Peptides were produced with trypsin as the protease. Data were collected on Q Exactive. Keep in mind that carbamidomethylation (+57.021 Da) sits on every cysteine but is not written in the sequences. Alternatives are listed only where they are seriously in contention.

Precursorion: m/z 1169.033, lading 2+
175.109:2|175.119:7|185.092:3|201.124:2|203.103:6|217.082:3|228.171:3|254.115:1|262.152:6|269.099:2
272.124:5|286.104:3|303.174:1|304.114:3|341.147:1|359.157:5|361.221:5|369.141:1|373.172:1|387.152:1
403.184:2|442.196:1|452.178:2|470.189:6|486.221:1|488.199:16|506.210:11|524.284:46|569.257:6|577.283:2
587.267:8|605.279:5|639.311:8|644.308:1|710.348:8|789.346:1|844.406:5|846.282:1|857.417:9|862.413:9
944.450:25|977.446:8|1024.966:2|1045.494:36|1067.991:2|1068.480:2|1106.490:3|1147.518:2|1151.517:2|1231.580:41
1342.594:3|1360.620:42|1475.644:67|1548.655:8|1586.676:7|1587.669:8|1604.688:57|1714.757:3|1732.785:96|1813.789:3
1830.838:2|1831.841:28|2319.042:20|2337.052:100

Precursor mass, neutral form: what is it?
2336.051 Da, i.e. (m/z − 1.00728) × 2.

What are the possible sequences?
* TTSSEVKEDEWTSFADYVSR - very strong, 99%

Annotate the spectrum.
175.11 = a2 | 175.12 = y1 | 185.09 = b2-H2O | 203.10 = b2 | 217.08 = SE internal | 228.17 = VK internal | 262.15 = y2 | 272.12 = b3-H2O | 286.10 = SSE-H2O internal | 304.11 = SSE internal | 359.16 = b4-H2O | 361.22 = y3 | 373.17 = KED internal | 403.18 = SSEV internal | 488.20 = b5-H2O | 506.21 = b5 | 524.28 = y4 | 577.28 = a6 | 587.27 = b6-H2O | 605.28 = b6 | 639.31 = y5 | 710.35 = y6 | 844.41 = b8-H2O | 857.42 = y7 | 862.41 = b8 | 944.45 = y8 | 977.45 = b9 | 1045.49 = y9 | 1067.99 = y18^2 | 1106.49 = b10 | 1231.58 = y10 | 1360.62 = y11 | 1475.64 = y12 | 1586.68 = y13-H2O | 1587.67 = y13-NH3 | 1604.69 = y13 | 1732.79 = y14 | 1813.79 = b16 | 1831.84 = y15 | 2337.05 = prec

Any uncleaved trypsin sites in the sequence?
Number missed: 1, directly after K7.

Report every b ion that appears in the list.
b2, b5, b6, b8, b9, b10 and b16.

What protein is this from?
Chaperone protein HtpG (htpG, S6A2X0, Treponema pedis), residues 407 to 426 (other genes whose proteins hold it: 1).

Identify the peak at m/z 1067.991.
The signal at m/z 1067.991 corresponds to y18^2, namely the last 18 residues (SSEVKEDEWTSFADYVSR), charge 2+.